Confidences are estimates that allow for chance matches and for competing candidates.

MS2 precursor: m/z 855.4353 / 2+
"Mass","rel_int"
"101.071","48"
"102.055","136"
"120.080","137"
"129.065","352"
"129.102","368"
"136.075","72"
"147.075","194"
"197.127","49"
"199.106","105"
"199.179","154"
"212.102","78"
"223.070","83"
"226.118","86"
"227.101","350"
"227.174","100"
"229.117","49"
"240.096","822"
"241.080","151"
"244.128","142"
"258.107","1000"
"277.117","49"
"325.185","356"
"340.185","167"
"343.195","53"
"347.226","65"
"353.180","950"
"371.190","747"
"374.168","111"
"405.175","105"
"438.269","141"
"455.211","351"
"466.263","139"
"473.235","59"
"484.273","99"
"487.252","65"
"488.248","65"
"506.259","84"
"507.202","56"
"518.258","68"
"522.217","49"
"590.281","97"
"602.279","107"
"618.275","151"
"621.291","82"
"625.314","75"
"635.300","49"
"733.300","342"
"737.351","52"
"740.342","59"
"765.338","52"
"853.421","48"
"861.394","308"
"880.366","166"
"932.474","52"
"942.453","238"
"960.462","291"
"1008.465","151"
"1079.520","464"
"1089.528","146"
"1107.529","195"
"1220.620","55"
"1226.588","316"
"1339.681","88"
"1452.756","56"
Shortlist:
- EQLIFPEIDYDKVT [0.99]
Mods: none | Calculated mass: 1708.8560 Da | Mass error: +0.0 ppm | Bonds covered: 8 of 13 | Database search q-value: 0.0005 | Specificity: one end was not made by the enzyme
Interpreted peaks: y3 (347.226) | y5 (625.314) | y6 (740.342) | y7 (853.421) | y9 (1079.520) | y10 (1226.588) | y11 (1339.681) | y12 (1452.756) | b2 (258.107) | b3 (371.190) | b4 (484.273) | b2-H2O (240.096) | b2-NH3 (241.080) | b3-H2O (353.180) | b4-H2O (466.263) | a1 (102.055) | a3 (343.195) | internal-PE-CO (199.106) | internal-LI-CO (199.179) | internal-PE (227.101) | internal-LI (227.174) | internal-ID (229.117) | internal-DK (244.128) | internal-PEI (340.185) | internal-FPE (374.168) | internal-PEID (455.211) | internal-IFPE (487.252) | internal-YDKV (506.259) | internal-IDYD (507.202) | internal-DYDK (522.217) | internal-PEIDY (618.275) | internal-PEIDYD (733.300) | imm(Q) (101.071) | imm(F) (120.080) | imm(Y) (136.075)

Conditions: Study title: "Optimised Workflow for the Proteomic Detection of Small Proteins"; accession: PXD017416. The sample under study is from Bacillus subtilis subsp. subtilis str. 168. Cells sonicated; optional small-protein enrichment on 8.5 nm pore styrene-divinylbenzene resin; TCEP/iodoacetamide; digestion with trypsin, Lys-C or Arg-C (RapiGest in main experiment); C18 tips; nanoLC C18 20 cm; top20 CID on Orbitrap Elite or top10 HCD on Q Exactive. Recorded for this sample: strain: 168 trp+; material: cells (intracellular proteins); extract: Lys-C digest; method: Q Exactive, HCD. The digest was prepared with trypsin. Fragmentation | HCD.